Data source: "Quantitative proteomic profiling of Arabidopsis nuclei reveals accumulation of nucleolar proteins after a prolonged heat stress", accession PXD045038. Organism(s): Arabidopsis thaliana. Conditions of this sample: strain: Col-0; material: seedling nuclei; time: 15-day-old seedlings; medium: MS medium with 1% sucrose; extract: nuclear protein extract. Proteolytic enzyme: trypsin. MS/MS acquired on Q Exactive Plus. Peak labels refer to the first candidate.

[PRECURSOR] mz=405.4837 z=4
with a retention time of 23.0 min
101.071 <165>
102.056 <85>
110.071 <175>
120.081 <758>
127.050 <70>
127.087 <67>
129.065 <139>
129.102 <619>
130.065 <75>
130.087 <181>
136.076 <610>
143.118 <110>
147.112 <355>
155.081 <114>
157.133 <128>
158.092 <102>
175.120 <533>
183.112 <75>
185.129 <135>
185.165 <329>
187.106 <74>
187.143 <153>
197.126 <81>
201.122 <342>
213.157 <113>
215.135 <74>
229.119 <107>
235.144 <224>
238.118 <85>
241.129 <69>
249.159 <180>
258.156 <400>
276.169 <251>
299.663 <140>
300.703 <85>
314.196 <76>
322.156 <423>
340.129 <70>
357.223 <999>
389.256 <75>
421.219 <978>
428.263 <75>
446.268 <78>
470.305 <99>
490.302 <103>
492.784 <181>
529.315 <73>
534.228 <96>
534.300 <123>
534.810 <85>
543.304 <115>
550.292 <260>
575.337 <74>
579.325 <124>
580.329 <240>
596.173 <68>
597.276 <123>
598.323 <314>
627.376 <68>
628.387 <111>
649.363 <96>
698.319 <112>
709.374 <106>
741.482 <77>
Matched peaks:
175.120  y1 +R
322.156  y2 +M[Oxidation]
421.219  y3 +V
534.300  y4 +L
529.315  b4
628.387  b5 +V
741.482  b6 +I
492.784  b9^2+ +AGD
543.304  b10^2+ +T
158.092  y1-NH3
258.156  y2-CH4SO
357.223  y3-CH4SO
470.305  y4-CH4SO
649.363  y12-H2O^2+
120.081  imm. F
Possible identities:
  FRKPVIAGDTLVM[Oxidation]R, 0.99
Formula: C72H123N21O19S; Bond coverage: 8 of 13; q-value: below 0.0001; Measured neutral mass: 1617.906 Da